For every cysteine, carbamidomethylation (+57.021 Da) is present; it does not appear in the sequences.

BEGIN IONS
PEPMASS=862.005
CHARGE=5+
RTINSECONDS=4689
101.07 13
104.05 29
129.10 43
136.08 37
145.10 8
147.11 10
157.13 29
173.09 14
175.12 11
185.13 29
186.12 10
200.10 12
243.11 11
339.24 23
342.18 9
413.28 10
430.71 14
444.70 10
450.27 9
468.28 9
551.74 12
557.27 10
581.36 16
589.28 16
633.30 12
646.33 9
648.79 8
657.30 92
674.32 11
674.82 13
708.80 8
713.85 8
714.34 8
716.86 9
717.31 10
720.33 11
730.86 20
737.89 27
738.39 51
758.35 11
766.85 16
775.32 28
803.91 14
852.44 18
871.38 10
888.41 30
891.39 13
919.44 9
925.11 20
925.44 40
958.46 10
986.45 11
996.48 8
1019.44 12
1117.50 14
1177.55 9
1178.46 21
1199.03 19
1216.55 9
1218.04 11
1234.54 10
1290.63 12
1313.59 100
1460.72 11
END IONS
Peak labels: y1 +K 147.11, y5 557.27, y9 986.45, y11 +TE 1216.55, y12 +P 1313.59, y12^2 657.30, y13^2 +I 713.85, y22^2 1218.04, y25^3 +PLK 925.11, b7 775.32, b8 +I 888.41, b8^2 444.70, b9 +M 1019.44, b13^2 717.31, b14^2 +V 766.85, y1-18 129.10, y12-17^2 648.79, b4-18^2 200.10, b8-17 871.38, b10-18^2 551.74, b13-17^2 708.80, int. TA-28 145.10, int. TA 173.09, int. QN 243.11, int. PLK 339.24, int. QNV 342.18, Imm-Q 101.07, Imm-M 104.05, Imm-Y 136.08, y25^3 isotope 925.44
Rank 1: SSKNEDNIMTAQNVPLKPQTSGYTCNIPTESNLDSGEHK at M+1 (probable)
Modified residues: only the fixed ones; Monoisotopic mass: 4303.9961 Da; Bond coverage: 12 of 38; Organism: Homo sapiens; Precursor neutral mass: 4304.989 Da (M+1 peak)

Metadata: organism=Homo sapiens. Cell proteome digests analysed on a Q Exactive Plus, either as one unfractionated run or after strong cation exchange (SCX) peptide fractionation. Experimental condition: method: strong cation exchange fractionation; extract: strong cation exchange peptide fraction; fraction: SCX fraction 4. Digestion of the proteins employed trypsin. Fragmentation = HCD.